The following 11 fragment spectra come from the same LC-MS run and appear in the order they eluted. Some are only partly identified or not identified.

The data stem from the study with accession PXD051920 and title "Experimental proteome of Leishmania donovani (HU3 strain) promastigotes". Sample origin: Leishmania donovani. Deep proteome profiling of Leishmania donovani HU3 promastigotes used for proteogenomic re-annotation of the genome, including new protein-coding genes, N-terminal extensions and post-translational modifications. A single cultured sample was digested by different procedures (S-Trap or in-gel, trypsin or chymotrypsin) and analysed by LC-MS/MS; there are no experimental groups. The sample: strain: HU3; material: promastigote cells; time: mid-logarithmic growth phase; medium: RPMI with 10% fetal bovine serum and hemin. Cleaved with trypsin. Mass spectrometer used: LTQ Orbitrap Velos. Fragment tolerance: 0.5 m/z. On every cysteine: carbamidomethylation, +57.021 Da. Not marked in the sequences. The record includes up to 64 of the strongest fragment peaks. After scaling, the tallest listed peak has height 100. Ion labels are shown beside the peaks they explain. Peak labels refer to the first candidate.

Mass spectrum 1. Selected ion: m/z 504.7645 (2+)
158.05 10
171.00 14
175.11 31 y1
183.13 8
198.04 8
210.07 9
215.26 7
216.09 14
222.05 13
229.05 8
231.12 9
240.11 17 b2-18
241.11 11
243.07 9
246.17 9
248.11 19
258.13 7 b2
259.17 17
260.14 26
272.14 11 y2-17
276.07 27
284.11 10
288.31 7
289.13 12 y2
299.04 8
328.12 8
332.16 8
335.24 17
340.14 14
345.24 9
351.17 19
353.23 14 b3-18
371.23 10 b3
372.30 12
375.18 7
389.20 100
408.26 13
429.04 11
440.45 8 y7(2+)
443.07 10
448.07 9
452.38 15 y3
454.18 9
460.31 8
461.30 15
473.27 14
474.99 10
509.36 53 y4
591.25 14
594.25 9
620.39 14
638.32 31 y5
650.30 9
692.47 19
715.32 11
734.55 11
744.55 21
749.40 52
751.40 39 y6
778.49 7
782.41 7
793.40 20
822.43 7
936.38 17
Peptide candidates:
- EKLEGYNR - confident, 99%

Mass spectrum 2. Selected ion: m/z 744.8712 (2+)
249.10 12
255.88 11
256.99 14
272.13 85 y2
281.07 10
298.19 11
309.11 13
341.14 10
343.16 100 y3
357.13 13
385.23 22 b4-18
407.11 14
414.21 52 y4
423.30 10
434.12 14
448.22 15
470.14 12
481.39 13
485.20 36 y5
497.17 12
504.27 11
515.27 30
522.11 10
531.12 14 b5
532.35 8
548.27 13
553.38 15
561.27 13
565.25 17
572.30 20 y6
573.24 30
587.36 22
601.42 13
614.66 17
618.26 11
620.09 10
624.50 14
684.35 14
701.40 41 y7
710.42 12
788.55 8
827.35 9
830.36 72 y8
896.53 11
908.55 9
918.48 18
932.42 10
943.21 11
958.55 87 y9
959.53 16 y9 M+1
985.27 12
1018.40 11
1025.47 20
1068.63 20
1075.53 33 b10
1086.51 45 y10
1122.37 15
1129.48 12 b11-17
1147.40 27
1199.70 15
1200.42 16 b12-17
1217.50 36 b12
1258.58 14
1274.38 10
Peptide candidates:
- LTSTQQEESAAAPR - probable, 90%

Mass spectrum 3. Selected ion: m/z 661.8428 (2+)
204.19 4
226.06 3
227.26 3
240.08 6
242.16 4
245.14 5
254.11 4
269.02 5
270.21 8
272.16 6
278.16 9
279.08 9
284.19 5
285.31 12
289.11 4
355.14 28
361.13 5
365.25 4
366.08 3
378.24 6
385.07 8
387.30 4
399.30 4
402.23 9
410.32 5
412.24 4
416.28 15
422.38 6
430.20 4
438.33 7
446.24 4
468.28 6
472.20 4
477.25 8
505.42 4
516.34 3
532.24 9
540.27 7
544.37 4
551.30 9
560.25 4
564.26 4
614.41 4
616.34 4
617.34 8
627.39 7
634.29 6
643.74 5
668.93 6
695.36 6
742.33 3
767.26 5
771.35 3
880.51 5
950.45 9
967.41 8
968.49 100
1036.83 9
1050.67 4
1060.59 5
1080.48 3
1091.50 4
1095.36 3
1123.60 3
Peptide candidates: no peptide assigned

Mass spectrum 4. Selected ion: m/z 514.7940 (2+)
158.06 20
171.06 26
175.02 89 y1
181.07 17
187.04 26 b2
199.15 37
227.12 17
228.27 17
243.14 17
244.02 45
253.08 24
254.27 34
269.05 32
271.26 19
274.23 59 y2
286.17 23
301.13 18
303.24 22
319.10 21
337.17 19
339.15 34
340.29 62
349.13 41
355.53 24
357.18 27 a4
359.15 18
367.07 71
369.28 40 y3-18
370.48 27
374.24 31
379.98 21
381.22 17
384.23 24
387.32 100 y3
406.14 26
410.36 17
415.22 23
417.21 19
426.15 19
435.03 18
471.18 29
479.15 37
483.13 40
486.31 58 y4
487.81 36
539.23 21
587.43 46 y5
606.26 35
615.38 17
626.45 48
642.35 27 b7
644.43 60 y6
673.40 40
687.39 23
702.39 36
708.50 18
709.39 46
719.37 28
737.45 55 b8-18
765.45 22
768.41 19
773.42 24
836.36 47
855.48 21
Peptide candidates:
- EGPTGTVLVR - confident, 98%

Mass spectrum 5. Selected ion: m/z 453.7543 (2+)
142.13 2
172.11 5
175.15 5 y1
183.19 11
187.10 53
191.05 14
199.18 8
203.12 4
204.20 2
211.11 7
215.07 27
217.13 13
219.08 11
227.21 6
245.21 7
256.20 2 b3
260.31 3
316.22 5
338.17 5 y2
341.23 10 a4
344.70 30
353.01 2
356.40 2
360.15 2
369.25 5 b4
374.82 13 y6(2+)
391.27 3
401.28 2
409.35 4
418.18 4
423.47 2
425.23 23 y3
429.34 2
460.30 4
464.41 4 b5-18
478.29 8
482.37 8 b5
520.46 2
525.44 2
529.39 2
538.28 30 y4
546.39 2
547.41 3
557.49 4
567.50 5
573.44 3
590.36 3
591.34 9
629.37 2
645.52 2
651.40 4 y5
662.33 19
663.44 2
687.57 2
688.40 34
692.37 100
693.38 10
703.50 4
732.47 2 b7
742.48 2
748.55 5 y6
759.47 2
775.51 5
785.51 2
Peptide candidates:
- TGPILSYR - probable, 85%
- another sequence or form - unlikely, 15%

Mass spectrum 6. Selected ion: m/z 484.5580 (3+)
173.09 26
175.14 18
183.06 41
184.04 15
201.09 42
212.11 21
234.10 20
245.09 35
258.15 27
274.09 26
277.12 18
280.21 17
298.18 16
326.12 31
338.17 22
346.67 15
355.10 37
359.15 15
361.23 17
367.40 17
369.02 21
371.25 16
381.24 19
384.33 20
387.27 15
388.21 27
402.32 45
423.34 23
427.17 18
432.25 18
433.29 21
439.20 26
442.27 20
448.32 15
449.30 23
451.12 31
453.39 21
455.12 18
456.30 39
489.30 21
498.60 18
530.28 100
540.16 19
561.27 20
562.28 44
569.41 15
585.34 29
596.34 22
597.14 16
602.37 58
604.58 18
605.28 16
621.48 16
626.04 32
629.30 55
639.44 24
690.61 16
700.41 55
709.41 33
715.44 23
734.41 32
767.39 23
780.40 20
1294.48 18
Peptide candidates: none found

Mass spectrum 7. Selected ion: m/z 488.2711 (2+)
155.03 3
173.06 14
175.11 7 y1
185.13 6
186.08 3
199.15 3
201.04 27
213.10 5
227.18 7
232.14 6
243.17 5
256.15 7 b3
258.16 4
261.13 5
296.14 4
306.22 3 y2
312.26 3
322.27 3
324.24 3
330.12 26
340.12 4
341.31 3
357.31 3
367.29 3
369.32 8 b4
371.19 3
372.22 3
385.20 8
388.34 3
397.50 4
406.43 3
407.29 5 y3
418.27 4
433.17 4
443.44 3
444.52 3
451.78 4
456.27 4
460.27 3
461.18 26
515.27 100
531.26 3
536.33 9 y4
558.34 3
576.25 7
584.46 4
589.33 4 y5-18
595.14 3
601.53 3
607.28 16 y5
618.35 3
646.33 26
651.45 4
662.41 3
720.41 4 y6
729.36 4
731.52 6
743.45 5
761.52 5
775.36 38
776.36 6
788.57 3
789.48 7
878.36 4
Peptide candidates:
- AALLAETMR - probable, 90%

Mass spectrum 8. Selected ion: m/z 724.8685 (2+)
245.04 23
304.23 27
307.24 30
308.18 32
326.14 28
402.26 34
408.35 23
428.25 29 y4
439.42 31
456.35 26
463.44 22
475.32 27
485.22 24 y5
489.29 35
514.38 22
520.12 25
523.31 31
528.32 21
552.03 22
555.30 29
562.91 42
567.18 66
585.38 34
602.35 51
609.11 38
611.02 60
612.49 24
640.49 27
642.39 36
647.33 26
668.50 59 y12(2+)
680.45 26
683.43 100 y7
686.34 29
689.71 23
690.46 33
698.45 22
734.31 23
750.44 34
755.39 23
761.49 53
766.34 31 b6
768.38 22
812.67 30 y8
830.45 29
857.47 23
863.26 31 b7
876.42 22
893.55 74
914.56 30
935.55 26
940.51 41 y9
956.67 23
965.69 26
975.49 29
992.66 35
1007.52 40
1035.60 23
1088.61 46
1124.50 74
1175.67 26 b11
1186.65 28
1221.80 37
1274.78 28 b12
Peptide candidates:
- LTMYQEPTGPGVR - confident, 98%

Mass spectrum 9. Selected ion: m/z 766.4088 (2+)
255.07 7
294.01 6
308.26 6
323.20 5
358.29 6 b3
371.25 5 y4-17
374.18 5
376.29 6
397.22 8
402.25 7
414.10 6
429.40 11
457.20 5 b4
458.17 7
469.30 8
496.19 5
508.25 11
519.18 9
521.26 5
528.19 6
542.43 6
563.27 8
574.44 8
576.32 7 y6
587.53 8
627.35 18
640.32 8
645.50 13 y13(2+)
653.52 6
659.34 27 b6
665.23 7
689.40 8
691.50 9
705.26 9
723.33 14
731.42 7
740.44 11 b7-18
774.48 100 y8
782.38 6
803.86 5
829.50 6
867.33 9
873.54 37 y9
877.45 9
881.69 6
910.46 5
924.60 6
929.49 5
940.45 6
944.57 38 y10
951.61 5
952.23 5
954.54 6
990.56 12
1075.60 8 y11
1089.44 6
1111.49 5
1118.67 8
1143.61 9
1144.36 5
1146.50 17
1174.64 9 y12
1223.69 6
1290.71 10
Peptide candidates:
- LEDVMAVPTTSGAIK - confident, 98%

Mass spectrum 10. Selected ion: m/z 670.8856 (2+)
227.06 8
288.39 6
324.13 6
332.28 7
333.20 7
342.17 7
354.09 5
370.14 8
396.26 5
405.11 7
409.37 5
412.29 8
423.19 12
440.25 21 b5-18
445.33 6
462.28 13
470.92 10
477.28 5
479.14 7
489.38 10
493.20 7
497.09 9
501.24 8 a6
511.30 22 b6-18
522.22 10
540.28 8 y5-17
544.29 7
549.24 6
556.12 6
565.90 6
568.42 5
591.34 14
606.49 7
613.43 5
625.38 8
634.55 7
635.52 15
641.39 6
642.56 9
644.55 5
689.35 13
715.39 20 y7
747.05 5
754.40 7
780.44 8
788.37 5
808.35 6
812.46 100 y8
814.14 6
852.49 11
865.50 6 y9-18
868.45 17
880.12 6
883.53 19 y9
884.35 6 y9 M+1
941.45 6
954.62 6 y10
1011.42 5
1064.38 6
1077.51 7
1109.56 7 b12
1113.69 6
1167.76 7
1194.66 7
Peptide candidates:
- SLGEAAPTGLLVGR - probable, 90%

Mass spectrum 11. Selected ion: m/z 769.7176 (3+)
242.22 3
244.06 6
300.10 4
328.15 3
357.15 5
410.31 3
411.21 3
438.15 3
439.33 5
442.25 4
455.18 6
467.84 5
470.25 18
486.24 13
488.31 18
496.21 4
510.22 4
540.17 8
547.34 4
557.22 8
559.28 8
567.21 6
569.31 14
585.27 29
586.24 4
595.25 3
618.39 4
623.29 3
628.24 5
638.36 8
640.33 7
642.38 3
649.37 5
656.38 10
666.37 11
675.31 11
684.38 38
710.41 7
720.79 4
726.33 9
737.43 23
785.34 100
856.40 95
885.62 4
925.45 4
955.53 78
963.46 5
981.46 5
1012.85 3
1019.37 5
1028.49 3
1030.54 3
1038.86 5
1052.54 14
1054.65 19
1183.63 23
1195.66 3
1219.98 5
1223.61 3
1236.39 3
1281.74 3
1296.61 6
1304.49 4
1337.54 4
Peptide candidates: unassigned